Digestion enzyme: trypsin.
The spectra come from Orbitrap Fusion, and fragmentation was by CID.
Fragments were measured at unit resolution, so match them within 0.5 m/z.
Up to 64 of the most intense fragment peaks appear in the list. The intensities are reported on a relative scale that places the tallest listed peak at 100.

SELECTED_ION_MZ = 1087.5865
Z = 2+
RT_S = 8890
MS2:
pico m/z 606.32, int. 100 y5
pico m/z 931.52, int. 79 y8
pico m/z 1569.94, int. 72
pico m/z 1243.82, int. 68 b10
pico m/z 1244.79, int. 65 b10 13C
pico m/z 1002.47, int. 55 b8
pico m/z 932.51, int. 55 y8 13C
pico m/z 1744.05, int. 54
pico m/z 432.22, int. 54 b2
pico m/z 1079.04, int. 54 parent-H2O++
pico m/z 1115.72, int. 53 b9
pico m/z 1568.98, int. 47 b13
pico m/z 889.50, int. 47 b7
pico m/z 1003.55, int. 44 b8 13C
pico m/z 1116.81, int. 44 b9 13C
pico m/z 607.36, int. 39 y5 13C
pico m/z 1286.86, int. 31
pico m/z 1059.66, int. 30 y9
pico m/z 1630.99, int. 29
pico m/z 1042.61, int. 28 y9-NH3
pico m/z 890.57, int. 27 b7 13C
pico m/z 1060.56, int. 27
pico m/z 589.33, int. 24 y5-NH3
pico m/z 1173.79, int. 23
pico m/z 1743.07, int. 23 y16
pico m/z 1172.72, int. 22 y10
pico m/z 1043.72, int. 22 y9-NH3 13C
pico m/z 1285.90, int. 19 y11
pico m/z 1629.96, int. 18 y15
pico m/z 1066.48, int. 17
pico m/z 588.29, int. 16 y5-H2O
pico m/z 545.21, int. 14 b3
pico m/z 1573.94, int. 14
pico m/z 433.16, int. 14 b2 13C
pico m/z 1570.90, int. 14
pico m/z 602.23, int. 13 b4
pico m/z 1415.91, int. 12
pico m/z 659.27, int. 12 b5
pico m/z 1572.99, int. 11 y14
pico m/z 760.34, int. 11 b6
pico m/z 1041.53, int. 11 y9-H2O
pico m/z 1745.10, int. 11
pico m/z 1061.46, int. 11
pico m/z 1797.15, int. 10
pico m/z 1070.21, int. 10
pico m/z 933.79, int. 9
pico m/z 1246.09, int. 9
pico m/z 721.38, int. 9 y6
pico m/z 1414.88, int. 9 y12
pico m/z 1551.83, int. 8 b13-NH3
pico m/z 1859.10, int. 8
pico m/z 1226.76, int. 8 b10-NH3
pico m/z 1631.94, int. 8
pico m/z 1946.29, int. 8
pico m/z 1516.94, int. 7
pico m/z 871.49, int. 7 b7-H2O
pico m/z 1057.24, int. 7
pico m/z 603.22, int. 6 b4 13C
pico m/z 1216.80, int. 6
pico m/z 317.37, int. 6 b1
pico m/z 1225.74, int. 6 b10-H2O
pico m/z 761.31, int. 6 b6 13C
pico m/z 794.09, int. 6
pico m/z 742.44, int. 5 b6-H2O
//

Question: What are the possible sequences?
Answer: [+229.1629]-SDLGGTELIQPLDQVFGR [confident, 99%]

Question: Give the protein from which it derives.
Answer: Vault protein inter-alpha-trypsin domain (PAPYR_5583, A0ABQ8ULP1), residues 346 to 363.

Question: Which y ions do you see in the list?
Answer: y5, y6, y8, y9, y10, y11, y12, y14, y15 and y16.